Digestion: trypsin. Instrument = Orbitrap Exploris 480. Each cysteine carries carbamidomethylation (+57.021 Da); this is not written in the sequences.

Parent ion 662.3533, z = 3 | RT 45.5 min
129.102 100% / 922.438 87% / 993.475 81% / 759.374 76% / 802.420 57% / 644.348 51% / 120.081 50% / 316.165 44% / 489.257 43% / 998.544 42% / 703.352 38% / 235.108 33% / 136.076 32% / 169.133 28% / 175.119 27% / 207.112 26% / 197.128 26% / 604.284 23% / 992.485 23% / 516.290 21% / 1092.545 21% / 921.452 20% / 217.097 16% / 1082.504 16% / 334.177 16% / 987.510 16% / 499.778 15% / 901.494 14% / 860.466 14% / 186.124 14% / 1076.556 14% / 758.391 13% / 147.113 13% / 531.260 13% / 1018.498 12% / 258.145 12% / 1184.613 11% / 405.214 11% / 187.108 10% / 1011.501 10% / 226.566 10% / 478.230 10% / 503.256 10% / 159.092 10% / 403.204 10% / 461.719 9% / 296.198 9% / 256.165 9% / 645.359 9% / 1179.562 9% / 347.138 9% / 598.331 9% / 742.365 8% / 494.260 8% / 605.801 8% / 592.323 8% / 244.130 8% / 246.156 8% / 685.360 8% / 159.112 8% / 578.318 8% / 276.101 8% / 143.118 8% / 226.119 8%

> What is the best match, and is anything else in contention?
ASDKTIGKGEPVVVDWGAR
Certainty: 99%

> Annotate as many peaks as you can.
175.12 → y1
246.16 → y2
489.26 → y4
604.28 → y5
703.35 → y6
802.42 → y7
901.49 → y8
998.54 → y9
499.78 → y9(2+)
1184.61 → y11
685.36 → y13(2+)
987.51 → b10
494.26 → b10(2+)
592.32 → b12(2+)
296.20 → internal-PVV
159.09 → immonium W

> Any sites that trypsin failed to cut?
After K4 and K8; 2 in total.

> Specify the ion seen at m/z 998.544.
The peak at m/z 998.544 belongs to y9, i.e. the last 9 residues (PVVVDWGAR), charge 1+.

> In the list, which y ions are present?
y1, y2, y4, y5, y6, y7, y8, y9, y11 and y13.